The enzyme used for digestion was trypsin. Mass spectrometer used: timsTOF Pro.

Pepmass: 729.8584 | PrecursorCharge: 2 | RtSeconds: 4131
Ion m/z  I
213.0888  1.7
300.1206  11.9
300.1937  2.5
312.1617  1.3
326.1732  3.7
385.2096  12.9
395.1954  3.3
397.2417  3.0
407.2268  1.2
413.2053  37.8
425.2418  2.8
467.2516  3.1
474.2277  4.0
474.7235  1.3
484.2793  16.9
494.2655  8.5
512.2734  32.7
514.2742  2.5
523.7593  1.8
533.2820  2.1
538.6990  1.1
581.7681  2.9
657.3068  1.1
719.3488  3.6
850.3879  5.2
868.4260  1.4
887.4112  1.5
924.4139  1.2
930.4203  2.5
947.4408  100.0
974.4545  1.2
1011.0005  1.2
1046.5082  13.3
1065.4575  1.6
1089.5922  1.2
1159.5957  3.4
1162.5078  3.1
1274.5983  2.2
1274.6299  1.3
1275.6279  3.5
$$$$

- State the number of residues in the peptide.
  The peptide has 13 residues.

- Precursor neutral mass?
  1457.702 Da, i.e. (m/z − 1.00728) × 2.

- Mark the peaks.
  y(4)	533.2820
y(6)	719.3488
y(7)	850.3879
y(8)	947.4408
y(8)^2	474.2277
y(9)	1046.5082
y(9)^2	523.7593
y(10)	1159.5957
y(11)	1274.6299
b(3)	300.1206
b(4)	413.2053
b(5)	512.2734
y(8)-NH3	930.4203
b(4)-H2O	395.1954
b(5)-H2O	494.2655
a(4)	385.2096
a(5)	484.2793
int PD	213.0888
int PDL	326.1732
int PDLV	425.2418

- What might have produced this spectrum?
  SPDLVPMGEWTAR [high]